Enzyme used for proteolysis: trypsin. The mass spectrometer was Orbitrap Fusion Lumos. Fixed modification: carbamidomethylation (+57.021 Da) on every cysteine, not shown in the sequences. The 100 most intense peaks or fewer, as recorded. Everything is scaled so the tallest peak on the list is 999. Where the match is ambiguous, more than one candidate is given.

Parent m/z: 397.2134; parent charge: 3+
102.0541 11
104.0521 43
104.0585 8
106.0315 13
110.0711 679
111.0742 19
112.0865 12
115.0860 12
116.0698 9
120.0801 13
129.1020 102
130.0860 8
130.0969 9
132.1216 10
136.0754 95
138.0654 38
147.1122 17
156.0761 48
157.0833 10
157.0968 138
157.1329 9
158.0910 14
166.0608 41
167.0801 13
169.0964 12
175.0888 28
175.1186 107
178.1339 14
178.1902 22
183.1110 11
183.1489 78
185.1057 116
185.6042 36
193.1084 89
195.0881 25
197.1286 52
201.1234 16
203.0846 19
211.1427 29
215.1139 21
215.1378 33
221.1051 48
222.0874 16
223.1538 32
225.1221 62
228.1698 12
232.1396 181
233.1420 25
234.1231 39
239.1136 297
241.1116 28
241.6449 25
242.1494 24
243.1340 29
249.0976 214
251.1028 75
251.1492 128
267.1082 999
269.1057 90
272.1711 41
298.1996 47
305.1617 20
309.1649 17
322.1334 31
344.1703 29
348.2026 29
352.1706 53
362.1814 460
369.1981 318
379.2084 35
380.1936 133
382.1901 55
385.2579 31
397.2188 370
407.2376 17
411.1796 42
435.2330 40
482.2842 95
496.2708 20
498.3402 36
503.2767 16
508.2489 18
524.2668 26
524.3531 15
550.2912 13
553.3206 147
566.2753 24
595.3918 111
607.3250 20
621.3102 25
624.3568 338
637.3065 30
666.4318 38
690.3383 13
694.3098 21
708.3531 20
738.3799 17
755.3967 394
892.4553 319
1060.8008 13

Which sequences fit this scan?
SPLHMAAIHGR
Posterior probability: 0.99

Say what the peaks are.
175.1186 (y1 +R); 232.1396 (y2 +G); 369.1981 (y3 +H); 185.1057 (y3²⁺); 482.2842 (y4 +I); 241.6449 (y4²⁺); 553.3206 (y5 +A); 624.3568 (y6 +A); 755.3967 (y7 +M); 892.4553 (y8 +H); 503.2767 (y9²⁺ +L); 435.2330 (b4); 566.2753 (b5 +M); 637.3065 (b6 +A); 708.3531 (b7 +A); 158.0910 (y1-NH3); 215.1139 (y2-NH3); 352.1706 (y3-NH3); 607.3250 (y6-NH3); 167.0801 (b2-H2O); 690.3383 (b7-H2O); 157.0968 (a2); 407.2376 (a4); 175.0888 (int MA-CO); 183.1489 (int PL-CO); 195.0881 (int HG); 203.0846 (int MA); 211.1427 (int PL); 223.1538 (int LH-CO); 241.1116 (int HM-CO); 251.1492 (int LH); 269.1057 (int HM); 348.2026 (int PLH); 379.2084 (int AIHG); 382.1901 (int LHM); 411.1796 (int HMAA); 104.0521 (imm M); 110.0711 (imm H); 112.0865 (imm R-NH3); 111.0742 (imm H 13C); 233.1420 (y2 13C)

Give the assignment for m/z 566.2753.
Assignment for m/z 566.2753: b5, i.e. the first 5 residues (SPLHM), charge 1+.

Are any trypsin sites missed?
None were missed.

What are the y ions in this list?
y1, y2, y3, y4, y5, y6, y7, y8 and y9.